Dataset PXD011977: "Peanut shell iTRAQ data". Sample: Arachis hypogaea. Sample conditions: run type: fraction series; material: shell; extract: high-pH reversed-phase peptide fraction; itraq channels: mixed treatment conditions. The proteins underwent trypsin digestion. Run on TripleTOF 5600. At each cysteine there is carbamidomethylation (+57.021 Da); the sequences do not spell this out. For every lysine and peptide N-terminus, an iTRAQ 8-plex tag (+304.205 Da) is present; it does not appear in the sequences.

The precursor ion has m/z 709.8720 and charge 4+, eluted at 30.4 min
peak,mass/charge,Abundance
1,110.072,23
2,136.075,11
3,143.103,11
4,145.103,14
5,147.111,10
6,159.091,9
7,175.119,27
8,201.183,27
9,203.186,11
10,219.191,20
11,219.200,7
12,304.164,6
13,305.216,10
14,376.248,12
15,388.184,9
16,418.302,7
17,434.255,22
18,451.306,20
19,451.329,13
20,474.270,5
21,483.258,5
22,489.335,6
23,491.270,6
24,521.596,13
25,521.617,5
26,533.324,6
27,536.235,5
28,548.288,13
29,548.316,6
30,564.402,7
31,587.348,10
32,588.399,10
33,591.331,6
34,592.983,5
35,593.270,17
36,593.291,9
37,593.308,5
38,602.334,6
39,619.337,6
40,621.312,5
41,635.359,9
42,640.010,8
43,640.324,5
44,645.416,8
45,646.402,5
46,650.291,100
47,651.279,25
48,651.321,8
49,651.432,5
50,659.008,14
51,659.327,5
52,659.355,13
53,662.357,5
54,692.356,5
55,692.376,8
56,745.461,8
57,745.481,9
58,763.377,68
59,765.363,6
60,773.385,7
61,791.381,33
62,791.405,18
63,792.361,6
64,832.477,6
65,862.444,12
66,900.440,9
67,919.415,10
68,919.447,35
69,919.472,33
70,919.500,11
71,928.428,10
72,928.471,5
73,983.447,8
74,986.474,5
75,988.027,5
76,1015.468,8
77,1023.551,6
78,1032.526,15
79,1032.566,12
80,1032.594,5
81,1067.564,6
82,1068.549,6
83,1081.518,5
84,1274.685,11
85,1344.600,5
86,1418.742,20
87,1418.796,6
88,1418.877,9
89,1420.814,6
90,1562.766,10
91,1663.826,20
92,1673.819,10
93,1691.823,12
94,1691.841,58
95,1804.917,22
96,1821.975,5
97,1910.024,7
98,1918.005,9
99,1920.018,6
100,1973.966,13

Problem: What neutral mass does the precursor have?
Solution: 2835.459 Da = 4 × (m/z − 1.00728).

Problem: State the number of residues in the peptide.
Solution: A total of 21 residues.

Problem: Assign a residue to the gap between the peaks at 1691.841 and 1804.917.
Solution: The spacing comes out at 113.076. That corresponds to leucine or isoleucine (L/I), residue mass 113.084.

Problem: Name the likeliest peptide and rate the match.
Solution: ENAGDHSKDEILGVIGGMTER (prob. 99%)

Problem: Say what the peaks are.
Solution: 175.119: y1; 304.164: y2; 593.270: y5; 650.291: y6; 763.377: y7; 862.444: y8; 919.472: y9; 1032.566: y10; 1274.685: y12; 1821.975: y14; 1023.551: y16^2; 434.255: b1; 548.288: b2; 619.337: b3; 791.381: b5; 928.428: b6; 1015.468: b7; 483.258: b8^3; 521.596: b9^3; 1691.841: b10; 1804.917: b11; 1918.005: b12; 640.010: b12^3; 988.027: b13^2; 659.008: b13^3; 388.184: y3-NH3; 659.327: b4-NH3; 773.385: b5-H2O; 1673.819: b10-H2O; 591.331: a3; 900.440: a6; 1418.742: prec^2; 110.072: immonium H

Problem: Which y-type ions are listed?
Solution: y1, y2, y5, y6, y7, y8, y9, y10, y12, y14 and y16.

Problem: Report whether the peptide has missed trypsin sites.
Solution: Missed sites: 1, after K8.